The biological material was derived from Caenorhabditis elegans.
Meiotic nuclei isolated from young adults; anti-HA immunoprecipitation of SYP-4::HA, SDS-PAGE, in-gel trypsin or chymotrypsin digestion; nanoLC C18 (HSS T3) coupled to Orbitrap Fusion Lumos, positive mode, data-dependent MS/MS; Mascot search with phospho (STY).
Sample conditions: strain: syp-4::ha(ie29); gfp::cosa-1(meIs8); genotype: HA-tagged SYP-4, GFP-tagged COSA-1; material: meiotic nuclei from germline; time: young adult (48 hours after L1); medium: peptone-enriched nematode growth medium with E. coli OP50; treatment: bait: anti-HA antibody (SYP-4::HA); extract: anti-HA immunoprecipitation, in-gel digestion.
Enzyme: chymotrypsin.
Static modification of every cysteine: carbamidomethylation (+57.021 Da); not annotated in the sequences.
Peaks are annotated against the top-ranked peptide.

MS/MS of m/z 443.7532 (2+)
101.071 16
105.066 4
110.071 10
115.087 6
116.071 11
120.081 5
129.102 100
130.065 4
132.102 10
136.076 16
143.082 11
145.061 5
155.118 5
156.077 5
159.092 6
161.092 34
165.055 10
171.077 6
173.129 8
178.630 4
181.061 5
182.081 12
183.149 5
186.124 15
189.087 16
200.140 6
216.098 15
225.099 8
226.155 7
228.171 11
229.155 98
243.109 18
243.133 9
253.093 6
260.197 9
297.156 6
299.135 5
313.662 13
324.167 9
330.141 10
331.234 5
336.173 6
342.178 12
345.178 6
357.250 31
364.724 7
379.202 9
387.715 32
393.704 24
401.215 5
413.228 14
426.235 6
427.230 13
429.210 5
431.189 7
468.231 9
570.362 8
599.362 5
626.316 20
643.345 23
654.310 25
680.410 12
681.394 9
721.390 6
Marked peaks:
132.102: y1
229.155: y2
357.250: y3
570.362: y5
189.087: b2
431.189: b4
681.394: y6-NH3
171.077: b2-H2O
299.135: b3-H2O
161.092: a2
330.141: internal SQN
342.178: internal QNV
429.210: internal SQNV
101.071: imm. Q
Sequence: TSQNVKPL (secure)
Formula: C38H67N11O13
Bond coverage: 6 of 7
From protein: Small ribosomal subunit protein uS10 (rps-20, Q8WQA8)
Residues: 24-31
Species: Caenorhabditis elegans
Measured neutral mass: 885.492 Da